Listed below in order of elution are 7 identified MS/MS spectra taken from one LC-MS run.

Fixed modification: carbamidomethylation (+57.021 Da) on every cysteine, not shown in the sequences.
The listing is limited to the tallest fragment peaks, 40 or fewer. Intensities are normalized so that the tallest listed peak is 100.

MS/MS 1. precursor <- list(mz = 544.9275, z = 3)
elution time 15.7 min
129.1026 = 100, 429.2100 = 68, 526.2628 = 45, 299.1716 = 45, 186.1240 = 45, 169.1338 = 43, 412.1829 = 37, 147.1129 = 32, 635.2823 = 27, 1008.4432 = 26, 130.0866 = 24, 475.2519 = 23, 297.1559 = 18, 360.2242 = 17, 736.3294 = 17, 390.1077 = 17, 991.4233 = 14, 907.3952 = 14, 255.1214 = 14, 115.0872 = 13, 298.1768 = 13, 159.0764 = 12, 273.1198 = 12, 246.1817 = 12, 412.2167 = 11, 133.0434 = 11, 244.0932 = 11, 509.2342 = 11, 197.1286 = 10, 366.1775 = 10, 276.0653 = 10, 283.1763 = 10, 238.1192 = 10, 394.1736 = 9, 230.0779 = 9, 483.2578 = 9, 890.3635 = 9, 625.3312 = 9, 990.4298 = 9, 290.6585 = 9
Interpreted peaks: 129.10: y1-H2O, 429.21: b4, 526.26: b5, 186.12: b2, 169.13: int(PV-CO), 412.18: b4-NH3, 147.11: y1, 635.28: y5, 1008.44: y9, 130.09: y1-NH3, 475.25: y4, 297.16: b3-H2O, 360.22: y3, 736.33: y6, 390.11: int(CDN), 991.42: y9-NH3, 907.40: y8, 255.12: b5-NH3 2+, 298.18: int(PVT), 159.08: int(TG), 273.12: int(TGN), 246.18: y2, 412.22: int(NPVT), 133.04: imm C(cam), 244.09: int(EN), 509.23: b5-NH3, 197.13: int(PV), 276.07: int(CD), 230.08: int(DN), 890.36: y8-NH3, 625.33: b6, 990.43: y9-H2O
Ranking:
* GKENPVTGNTCDNVK, 0.99
Mods: only the fixed ones; Explained intensity: 86%; Order not shown by the fragments: G1-K2, E3-N4, G8-N9

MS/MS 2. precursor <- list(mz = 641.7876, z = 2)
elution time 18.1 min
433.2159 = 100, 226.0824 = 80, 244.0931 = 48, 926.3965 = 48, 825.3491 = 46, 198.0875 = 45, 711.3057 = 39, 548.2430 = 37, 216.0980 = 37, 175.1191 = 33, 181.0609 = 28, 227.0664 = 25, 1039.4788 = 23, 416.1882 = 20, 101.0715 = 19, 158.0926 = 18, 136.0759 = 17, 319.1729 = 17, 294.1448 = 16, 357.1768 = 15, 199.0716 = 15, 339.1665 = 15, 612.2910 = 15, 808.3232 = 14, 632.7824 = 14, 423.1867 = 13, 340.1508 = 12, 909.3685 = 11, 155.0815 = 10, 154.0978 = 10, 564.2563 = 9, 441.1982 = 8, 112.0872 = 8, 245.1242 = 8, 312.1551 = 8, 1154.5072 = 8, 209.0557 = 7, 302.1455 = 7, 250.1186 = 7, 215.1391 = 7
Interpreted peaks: 433.22: y4, 226.08: b2-H2O, 244.09: b2, 926.40: y8, 825.35: y7, 711.31: y6, 548.24: y5, 216.10: a2, 175.12: y1, 227.07: b2-NH3, 1039.48: y9, 416.19: y4-NH3, 101.07: a1, 158.09: y1-NH3, 136.08: imm Y, 319.17: y3, 357.18: b3, 339.17: b3-H2O, 808.32: y7-NH3, 632.78: precursor-H2O 2+, 340.15: b3-NH3, 909.37: y8-NH3, 441.20: b4-NH3, 112.09: imm R-NH3, 245.12: y2-NH3, 1154.51: y10, 302.15: y3-NH3, 215.14: int(LT)
Ranking:
* QDLTNYDNGSR, 0.99
Mods: none; Explained intensity: 80%; Order not shown by the fragments: G9-S10

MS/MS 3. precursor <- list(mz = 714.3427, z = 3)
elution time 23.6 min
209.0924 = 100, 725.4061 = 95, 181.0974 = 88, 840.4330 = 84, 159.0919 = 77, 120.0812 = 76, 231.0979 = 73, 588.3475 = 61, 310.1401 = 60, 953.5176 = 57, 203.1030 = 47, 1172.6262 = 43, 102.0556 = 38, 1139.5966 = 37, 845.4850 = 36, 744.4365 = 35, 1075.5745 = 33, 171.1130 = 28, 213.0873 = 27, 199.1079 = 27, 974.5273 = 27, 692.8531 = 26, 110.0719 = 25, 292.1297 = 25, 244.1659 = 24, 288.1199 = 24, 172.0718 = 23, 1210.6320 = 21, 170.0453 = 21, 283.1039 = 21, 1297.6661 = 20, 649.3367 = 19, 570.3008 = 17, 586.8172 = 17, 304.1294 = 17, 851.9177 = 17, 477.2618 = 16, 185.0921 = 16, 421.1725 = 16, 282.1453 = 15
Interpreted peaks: 209.09: b2, 725.41: y6, 181.10: a2, 840.43: y7, 159.09: imm W, 120.08: imm F, 231.10: int(TE), 588.35: y5, 310.14: b3, 953.52: y8, 203.10: int(TE-CO), 102.06: imm E, 1139.60: y9, 171.11: int(PT-CO), 213.09: int(TE-H2O), 199.11: int(PT), 692.85: y12 2+, 110.07: imm H, 292.13: b3-H2O, 244.17: y2, 288.12: int(TEG), 172.07: int(GN), 1210.63: y10, 1297.67: y11, 649.34: y11 2+, 570.30: y9 2+, 851.92: y15 2+, 477.26: y8 2+, 421.17: b4-H2O, 282.15: a3
Ranking:
* [Gln->pyro-Glu]-QPTEGNFSSAWIDHSTRPK, 0.99
Mods: cyclisation to pyroglutamate on the N-terminus; Explained intensity: 83%; Order not shown by the fragments: Q1-P2, G5-F7, S15-R17, P18-K19

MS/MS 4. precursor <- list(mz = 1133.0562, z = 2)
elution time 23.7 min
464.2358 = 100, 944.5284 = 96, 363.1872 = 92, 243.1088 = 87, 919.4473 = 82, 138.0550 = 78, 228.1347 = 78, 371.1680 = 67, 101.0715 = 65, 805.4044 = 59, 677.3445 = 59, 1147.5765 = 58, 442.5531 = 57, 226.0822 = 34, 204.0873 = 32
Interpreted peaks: 464.24: y4, 363.19: y3, 243.11: int(NQ), 919.45: y9, 228.13: b2, 371.17: int(NQGA), 101.07: imm Q, 805.40: y8, 677.34: y6
Ranking:
* INQGASFSSNINLNGANVTSEK, 0.90
Mods: none; Explained intensity: 66%; Order not shown by the fragments: I1-N2, Q3-L13, G15-A16, N17-V18, S20-K22

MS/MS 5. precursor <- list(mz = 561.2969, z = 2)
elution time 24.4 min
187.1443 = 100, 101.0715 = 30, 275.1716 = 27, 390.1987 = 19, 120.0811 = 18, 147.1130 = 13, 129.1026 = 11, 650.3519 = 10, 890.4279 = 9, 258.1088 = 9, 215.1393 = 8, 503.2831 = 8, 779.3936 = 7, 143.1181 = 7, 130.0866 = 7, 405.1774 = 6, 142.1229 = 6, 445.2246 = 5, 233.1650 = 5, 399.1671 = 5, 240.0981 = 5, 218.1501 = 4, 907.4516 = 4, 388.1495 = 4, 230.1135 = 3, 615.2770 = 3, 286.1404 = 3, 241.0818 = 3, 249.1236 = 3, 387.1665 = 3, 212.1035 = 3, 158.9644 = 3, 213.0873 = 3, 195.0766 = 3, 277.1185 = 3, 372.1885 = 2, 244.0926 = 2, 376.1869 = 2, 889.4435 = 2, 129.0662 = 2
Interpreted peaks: 187.14: a2, 101.07: imm Q, 275.17: y3, 390.20: y4, 120.08: imm F, 147.11: y1, 129.10: y1-H2O, 650.35: y6, 890.43: y8-NH3, 258.11: int(QE), 215.14: b2, 503.28: y5, 779.39: y7, 130.09: y1-NH3, 405.18: int(QEF), 445.22: y8-H2O 2+, 240.10: int(QE-H2O), 218.15: y2, 907.45: y8, 230.11: int(QE-CO), 286.14: int(IDG), 249.12: int(EF-CO), 387.17: int(QEF-H2O), 277.12: int(EF), 372.19: y4-H2O, 244.09: int(DGA), 376.19: int(FID), 889.44: y8-H2O, 129.07: int(GA)
Ranking:
* TLQEFIDGAK, 0.99
Mods: none; Explained intensity: 88%; Order not shown by the fragments: T1-L2

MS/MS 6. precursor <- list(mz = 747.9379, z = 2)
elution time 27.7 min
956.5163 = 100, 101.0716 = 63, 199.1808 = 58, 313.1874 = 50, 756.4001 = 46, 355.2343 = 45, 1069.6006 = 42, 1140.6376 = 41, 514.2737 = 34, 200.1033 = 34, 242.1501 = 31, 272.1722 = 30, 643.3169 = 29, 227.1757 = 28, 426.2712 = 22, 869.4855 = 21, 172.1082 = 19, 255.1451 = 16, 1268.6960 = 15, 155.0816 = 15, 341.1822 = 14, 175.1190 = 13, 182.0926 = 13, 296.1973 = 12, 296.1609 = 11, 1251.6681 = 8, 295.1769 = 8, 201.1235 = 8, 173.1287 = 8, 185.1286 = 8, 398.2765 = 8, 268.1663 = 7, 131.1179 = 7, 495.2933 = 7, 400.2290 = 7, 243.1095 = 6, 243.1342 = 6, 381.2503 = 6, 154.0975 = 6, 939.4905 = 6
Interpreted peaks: 956.52: y8, 101.07: imm Q, 199.18: a2, 313.19: int(LQA), 756.40: y6, 355.23: b3, 1069.60: y9, 1140.64: y10, 514.27: y4, 200.10: int(QA), 242.15: int(LQ), 272.17: y2, 643.32: y5, 227.18: b2, 426.27: b4, 869.49: y7, 172.11: int(QA-CO), 255.15: y2-NH3, 1268.70: y11, 175.12: y1, 1251.67: y11-NH3, 201.12: int(IS), 173.13: int(IS-CO), 185.13: int(AI), 398.28: a4, 400.23: y3, 243.11: int(NQ), 243.13: int(LE), 939.49: y8-NH3
Ranking:
* ILQAISILENQPR, 0.99
Mods: none; Explained intensity: 88%; Order not shown by the fragments: none

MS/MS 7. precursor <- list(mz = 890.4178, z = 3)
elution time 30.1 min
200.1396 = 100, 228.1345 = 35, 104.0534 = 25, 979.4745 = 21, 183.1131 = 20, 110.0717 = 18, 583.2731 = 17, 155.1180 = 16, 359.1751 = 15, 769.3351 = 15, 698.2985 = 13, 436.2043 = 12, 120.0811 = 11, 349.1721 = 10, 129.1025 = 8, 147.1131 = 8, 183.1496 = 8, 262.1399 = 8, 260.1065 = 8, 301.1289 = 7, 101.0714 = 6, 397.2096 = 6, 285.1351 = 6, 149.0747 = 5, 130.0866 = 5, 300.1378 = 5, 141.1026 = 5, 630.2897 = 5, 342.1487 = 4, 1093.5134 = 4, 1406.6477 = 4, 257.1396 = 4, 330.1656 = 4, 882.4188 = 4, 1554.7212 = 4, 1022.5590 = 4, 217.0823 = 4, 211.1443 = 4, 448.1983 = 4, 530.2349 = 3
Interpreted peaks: 200.14: a2, 228.13: b2, 104.05: imm M, 110.07: imm H, 583.27: y5, 359.18: b3, 769.34: y7, 698.30: y6, 436.20: y4, 120.08: imm F, 349.17: y3, 129.10: y1-H2O, 147.11: y1, 183.15: int(PL-CO), 262.14: y2, 260.11: int(MQ), 301.13: int(YH), 101.07: imm Q, 397.21: int(PLAD), 285.14: int(HF), 130.09: y1-NH3, 342.15: b3-NH3, 1093.51: y10, 1406.65: y13, 257.14: int(HF-CO), 330.17: int(SEI), 882.42: y8, 217.08: int(SE), 211.14: int(PL), 448.20: int(YHF)
Ranking:
* NLMQSEIYHFAQNNPLADFSSDK, 0.99
Mods: none; Explained intensity: 81%; Order not shown by the fragments: N1-L2, Q4-F10, A11-N13, N14-P15

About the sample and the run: Protease: trypsin. The measurements were made on Q Exactive.